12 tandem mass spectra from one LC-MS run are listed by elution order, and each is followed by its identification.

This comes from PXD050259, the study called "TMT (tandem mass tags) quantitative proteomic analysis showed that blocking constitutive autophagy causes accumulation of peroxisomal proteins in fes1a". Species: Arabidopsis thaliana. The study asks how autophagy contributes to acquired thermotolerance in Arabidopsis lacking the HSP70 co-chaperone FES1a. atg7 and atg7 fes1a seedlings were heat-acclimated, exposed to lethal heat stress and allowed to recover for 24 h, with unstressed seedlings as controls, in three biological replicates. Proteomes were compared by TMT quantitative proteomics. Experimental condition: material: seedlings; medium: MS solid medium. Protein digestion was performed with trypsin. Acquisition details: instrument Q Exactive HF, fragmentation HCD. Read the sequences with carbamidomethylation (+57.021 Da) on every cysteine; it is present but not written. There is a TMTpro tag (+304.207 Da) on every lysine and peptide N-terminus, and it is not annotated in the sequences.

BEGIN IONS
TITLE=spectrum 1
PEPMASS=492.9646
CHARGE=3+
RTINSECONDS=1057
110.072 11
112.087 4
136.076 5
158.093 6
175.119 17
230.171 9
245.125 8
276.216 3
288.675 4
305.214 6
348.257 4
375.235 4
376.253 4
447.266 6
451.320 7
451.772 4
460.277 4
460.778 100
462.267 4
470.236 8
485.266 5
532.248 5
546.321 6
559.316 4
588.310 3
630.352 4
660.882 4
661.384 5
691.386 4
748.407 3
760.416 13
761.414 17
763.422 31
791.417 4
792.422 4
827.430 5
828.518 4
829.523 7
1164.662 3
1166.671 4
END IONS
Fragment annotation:
mz,ion
451.320,y1
288.675,b2++
559.316,b2-NH3
630.352,b3-NH3
112.087,immonium R-NH3
305.214,tag ion
Best hit: RDAPPGQK, 90%

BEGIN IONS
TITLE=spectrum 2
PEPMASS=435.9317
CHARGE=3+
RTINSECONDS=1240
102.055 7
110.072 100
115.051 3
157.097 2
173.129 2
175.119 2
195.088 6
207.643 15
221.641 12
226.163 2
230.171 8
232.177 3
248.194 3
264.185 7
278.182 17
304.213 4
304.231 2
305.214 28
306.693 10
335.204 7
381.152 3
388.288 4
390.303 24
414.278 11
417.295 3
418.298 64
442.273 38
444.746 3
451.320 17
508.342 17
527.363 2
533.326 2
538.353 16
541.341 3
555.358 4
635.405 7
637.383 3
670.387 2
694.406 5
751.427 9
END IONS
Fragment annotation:
mz,ion
451.320,y1
226.163,y1++
508.342,y2
637.383,y3
694.406,y4
751.427,y5
444.746,y6++
418.298,b1
555.358,b2
278.182,b2++
306.693,b3++
335.204,b4++
390.303,a1
527.363,a2
115.051,GG internal
195.088,HG internal
381.152,HGGE internal
102.055,immonium E
110.072,immonium H
305.214,tag ion
Best hit: IHGGEGK, 99%

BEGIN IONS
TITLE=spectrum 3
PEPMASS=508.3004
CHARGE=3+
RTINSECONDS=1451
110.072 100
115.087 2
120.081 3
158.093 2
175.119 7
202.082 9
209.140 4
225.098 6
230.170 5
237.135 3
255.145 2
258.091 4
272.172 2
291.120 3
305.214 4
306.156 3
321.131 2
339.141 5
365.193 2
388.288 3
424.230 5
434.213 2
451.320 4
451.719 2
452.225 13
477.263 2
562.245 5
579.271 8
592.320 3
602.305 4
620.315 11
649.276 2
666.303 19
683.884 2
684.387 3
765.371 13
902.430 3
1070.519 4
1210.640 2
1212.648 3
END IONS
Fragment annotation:
mz,ion
175.119,y1
272.172,y2
477.263,b2
158.093,y1-NH3
255.145,y2-NH3
305.214,tag ion
Best hit: GDLDKNPR, 90%

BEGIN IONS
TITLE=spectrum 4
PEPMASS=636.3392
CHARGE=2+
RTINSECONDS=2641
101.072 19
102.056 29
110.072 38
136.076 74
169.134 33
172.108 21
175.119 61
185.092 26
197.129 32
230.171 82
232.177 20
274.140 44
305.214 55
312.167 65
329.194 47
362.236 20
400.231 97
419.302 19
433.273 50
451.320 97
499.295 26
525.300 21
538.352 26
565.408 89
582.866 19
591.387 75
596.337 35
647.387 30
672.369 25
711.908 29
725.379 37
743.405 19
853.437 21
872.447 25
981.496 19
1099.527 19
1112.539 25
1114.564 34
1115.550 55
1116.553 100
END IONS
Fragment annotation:
mz,ion
175.119,y1
329.194,y3
400.231,y4
362.236,b1
525.300,b2
672.369,b3
743.405,b4
872.447,b5
312.167,y3-NH3
102.056,immonium E
136.076,immonium Y
305.214,tag ion
Best hit: GYFAEAPGR, 99%

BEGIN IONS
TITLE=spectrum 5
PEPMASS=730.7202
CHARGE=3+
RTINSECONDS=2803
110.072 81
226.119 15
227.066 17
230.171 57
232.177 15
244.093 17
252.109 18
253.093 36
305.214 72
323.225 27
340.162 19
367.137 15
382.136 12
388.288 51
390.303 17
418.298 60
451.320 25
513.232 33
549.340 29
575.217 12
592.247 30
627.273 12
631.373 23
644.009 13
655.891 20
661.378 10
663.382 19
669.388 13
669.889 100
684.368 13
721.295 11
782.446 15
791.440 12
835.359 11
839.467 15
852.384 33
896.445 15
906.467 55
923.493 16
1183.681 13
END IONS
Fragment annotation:
mz,ion
513.232,y4
627.273,y5
852.384,y7
418.298,b1
549.340,b2
663.382,b3
791.440,b4
906.467,b5
669.889,b6++
782.446,b8++
839.467,b9++
835.359,y7-NH3
661.378,b6-NH3++
390.303,a1
226.119,PQ internal
244.093,QD internal
252.109,NH internal
253.093,HD internal
340.162,PQN internal
367.137,NHD internal
382.136,HDE internal
592.247,PQNHD internal
721.295,PQNHDE internal
110.072,immonium H
305.214,tag ion
Best hit: LMNQDKPQNHDEL, 99%

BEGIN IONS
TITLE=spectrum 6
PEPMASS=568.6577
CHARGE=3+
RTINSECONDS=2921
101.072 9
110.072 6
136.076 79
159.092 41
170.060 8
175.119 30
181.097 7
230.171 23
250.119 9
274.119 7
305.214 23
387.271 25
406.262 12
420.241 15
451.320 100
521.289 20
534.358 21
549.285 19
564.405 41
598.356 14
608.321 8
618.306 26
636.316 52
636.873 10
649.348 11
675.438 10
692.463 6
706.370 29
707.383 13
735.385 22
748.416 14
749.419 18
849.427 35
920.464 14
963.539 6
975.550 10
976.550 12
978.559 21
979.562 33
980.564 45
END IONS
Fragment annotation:
mz,ion
451.320,y1
564.405,y2
692.463,y3
420.241,b1
549.285,b2
636.316,b3
735.385,b4
849.427,b5
675.438,y3-NH3
618.306,b3-H2O
521.289,a2
608.321,a3
101.072,immonium Q
136.076,immonium Y
305.214,tag ion
Best hit: DESVNYQLK, 90%

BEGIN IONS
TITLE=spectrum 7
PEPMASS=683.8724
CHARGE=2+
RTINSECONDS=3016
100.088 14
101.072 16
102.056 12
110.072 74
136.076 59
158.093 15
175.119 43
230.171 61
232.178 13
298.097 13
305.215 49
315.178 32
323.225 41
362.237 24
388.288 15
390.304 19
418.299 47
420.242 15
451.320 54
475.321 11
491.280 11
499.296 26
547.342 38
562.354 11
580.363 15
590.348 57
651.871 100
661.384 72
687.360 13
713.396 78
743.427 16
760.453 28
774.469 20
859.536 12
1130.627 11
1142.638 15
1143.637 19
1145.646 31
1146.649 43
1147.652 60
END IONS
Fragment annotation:
mz,ion
175.119,y1
362.237,b1
475.321,b2
590.348,b3
760.453,b5
158.093,y1-NH3
315.178,y3-CH4SO
713.396,y7-CH4SO
562.354,a3
651.871,parent-CH4SO++
102.056,immonium E
305.215,tag ion
Best hit: GLDLGVEGM[Oxidation]R, 99%

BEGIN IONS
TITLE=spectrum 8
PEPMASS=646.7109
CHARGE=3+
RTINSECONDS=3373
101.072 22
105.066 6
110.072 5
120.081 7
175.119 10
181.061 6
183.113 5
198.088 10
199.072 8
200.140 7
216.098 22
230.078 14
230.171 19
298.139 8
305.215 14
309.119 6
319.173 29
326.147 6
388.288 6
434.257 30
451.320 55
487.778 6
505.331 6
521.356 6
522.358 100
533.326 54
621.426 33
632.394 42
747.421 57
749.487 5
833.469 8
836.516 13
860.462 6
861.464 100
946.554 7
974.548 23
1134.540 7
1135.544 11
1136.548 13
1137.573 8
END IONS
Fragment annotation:
mz,ion
451.320,y1
522.358,y2
621.426,y3
749.487,y4
836.516,y5
434.257,b1
533.326,b2
632.394,b3
747.421,b4
861.464,b5
974.548,b6
505.331,a2
833.469,a5
946.554,a6
198.088,QS-H2O internal
216.098,QS internal
230.078,DN internal
101.072,immonium Q
305.215,tag ion
Best hit: EVVDNIQSQVAK, 99%

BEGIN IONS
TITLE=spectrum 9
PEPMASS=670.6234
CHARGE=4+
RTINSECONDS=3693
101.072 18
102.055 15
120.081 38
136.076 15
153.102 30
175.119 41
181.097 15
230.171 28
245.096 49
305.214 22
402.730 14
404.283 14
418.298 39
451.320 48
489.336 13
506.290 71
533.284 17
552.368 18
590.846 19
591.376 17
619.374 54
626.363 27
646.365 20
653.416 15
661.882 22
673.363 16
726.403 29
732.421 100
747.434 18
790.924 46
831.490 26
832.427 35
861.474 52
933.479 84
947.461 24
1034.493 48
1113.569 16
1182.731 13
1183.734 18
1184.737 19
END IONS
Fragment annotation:
mz,ion
451.320,y1
552.368,y2
653.416,y3
590.846,b5++
626.363,b6++
661.882,b7++
726.403,b8++
790.924,b9++
101.072,immonium Q
102.055,immonium E
120.081,immonium F
305.214,tag ion
Best hit: AKDEQAAEEFAVETTK, 99%

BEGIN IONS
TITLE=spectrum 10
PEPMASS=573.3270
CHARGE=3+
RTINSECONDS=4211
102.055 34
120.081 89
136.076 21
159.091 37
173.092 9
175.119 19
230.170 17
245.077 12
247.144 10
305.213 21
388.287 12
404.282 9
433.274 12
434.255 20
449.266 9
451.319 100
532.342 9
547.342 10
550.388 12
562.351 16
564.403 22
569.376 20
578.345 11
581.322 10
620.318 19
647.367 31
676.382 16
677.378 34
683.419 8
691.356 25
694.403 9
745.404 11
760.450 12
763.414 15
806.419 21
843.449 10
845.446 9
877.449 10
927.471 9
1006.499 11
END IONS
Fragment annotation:
mz,ion
451.319,y1
564.403,y2
449.266,b2
562.351,b3
677.378,b4
806.419,b5
877.449,b6
1006.499,b7
102.055,immonium E
120.081,immonium F
305.213,tag ion
Best hit: SGLDEAEFLK as its M+1 isotope, 90%
Apparently also in the isolation window: ELESLCNPIIAR (3+), giving y1 175.119, b2 547.342, y5 569.376, b3 676.382, y6 683.419, b4 763.414, y7 843.449

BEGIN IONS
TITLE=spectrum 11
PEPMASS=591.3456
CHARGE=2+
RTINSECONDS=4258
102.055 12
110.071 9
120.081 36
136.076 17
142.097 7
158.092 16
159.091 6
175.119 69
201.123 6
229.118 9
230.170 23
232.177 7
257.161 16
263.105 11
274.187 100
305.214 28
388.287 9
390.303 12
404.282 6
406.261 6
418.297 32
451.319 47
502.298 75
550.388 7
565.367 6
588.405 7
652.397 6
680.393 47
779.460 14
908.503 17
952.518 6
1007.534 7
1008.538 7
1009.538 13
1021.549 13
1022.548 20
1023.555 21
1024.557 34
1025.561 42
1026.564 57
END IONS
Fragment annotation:
mz,ion
175.119,y1
274.187,y2
502.298,y4
418.297,b1
565.367,b2
680.393,b3
779.460,b4
908.503,b5
158.092,y1-NH3
257.161,y2-NH3
390.303,a1
652.397,a3
201.123,VE-CO internal
229.118,VE internal
102.055,immonium E
120.081,immonium F
305.214,tag ion
Best hit: LFDVEVR, 98%

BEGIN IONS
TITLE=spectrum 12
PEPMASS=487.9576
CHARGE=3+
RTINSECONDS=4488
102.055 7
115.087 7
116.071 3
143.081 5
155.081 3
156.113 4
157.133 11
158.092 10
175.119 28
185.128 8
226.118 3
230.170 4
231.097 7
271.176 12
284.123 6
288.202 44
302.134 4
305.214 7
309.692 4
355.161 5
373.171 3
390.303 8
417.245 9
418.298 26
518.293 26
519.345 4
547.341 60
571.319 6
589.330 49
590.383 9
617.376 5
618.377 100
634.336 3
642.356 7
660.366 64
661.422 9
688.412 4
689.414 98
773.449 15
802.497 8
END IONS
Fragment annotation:
mz,ion
175.119,y1
288.202,y2
417.245,y3
518.293,y4
589.330,y5
660.366,y6
773.449,y7
418.298,b1
547.341,b2
618.377,b3
689.414,b4
802.497,b5
158.092,y1-NH3
271.176,y2-NH3
571.319,y5-H2O
642.356,y6-H2O
390.303,a1
519.345,a2
590.383,a3
661.422,a4
115.087,AA-CO internal
143.081,AA internal
157.133,AL-CO internal
185.128,AL internal
231.097,TE internal
284.123,ATE-H2O internal
302.134,ATE internal
373.171,AATE internal
102.055,immonium E
305.214,tag ion
Best hit: LEAALAATEIR, 99%